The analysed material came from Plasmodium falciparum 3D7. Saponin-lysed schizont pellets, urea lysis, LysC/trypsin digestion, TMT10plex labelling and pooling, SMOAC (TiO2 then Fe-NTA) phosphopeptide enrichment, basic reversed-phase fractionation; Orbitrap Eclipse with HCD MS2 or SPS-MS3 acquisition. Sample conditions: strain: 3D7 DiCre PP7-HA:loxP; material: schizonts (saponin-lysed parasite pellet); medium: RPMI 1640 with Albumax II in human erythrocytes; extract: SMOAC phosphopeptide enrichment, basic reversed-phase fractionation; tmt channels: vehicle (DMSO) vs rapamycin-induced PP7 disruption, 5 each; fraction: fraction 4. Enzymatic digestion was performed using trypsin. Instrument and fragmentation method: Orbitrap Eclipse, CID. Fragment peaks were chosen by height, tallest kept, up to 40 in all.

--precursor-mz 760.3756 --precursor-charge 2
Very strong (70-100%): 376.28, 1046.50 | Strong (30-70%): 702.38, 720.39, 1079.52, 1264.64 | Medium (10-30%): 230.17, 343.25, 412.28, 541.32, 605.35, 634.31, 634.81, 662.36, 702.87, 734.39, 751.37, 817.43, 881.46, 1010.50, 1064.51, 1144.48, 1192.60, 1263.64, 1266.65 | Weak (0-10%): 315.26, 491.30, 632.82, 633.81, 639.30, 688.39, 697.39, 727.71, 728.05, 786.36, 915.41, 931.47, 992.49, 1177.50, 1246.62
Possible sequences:
* (+229.16)-IS(+79.97)EFENDK(+229.16) (prob. 99%)
Modifications: a TMT 6/10/11-plex tag on the N-terminus, phosphorylation on S2 and a TMT 6/10/11-plex tag on K8
Bonds covered: 7 of 7
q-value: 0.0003
From protein: Phosphatidylinositol 4-phosphate 5-kinase (PIP5K, Q8I239)
Residues: 865-872
Taxon: Plasmodium falciparum
Peaks accounted for: 230.17 tag ion, 315.26 a1, 343.25 b1, 376.28 y1, 412.28 b2-H3PO4, 491.30 y2, 541.32 b3-H3PO4, 605.35 y3, 639.30 b3, 688.39 b4-H3PO4, 734.39 y4, 751.37 precursor-H2O++, 786.36 b4, 817.43 b5-H3PO4, 881.46 y5, 915.41 b5, 931.47 b6-H3PO4, 992.49 y6-H2O, 1010.50 y6, 1046.50 b7-H3PO4, 1079.52 y7-H3PO4, 1144.48 b7, 1177.50 y7